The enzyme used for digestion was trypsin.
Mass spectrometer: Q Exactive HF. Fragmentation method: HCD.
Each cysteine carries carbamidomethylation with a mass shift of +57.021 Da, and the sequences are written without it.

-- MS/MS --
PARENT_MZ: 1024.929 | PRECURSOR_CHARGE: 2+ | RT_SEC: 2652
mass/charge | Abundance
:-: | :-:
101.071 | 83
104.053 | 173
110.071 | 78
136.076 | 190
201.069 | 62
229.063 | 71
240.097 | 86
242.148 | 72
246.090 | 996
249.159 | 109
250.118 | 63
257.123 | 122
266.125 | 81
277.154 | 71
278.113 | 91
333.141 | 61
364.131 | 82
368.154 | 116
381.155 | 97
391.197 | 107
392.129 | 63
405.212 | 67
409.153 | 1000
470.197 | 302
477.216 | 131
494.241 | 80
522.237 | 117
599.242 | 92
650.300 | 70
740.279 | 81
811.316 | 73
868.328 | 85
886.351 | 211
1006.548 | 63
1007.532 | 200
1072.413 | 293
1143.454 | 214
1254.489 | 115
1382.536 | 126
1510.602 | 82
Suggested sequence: MNYLQQQAGEGTEEHQDA
Conf.: 99%
Modifications: none; Molecular formula: C83H125N25O34S; Theoretical neutral mass: 2047.8541 Da; Explained intensity: 86%; Cleavages seen: 10 of 17; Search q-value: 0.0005; Observed mass: 2047.843 Da; Peptide ends: one end was not made by the enzyme
Assigned peaks: 333.141 is y3, 470.197 is y4, 599.242 is y5, 886.351 is y8, 1072.413 is y10, 1143.454 is y11, 246.090 is b2, 409.153 is b3, 522.237 is b4, 650.300 is b5, 811.316 is y7-H2O, 1254.489 is y12-NH3, 1382.536 is y13-NH3, 1510.602 is y14-NH3, 229.063 is b2-NH3, 392.129 is b3-NH3, 381.155 is a3, 494.241 is a4, 242.148 is int(LQ), 249.159 is int(YL-CO), 250.118 is int(NY-CO), 257.123 is int(QQ), 266.125 is int(HQ), 277.154 is int(YL), 278.113 is int(NY), 391.197 is int(NYL), 405.212 is int(YLQ), 101.071 is imm(Q), 104.053 is imm(M), 110.071 is imm(H), 136.076 is imm(Y)